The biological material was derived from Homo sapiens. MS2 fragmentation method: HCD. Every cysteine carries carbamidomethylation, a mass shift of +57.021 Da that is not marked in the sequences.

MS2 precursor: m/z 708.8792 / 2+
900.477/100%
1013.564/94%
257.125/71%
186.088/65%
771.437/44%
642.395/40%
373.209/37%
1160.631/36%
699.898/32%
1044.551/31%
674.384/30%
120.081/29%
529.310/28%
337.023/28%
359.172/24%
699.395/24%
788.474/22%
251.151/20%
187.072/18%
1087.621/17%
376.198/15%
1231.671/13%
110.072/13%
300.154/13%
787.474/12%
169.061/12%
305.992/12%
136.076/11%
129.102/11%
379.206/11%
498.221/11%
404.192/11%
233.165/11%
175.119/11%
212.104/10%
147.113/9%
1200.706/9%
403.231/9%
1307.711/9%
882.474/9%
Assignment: ANAFLEELRPGSL
Confidence: near certain, 99%
Other candidates: n/a
Modified residues: none | Precursor error: +2.1 ppm | Cleavages seen: 8 of 12 | Neutral mass: 1415.744 Da
Peak annotations: immonium F (120.081), b2-NH3 (169.061), b2 (186.088), b3 (257.125), y4 (373.209), a4 (376.198), b4 (404.192), y5 (529.310), y6 (642.395), y7 (771.437), y8-H2O (882.474), y8 (900.477), y9 (1013.564), b9 (1044.551), y10 (1160.631), y11 (1231.671)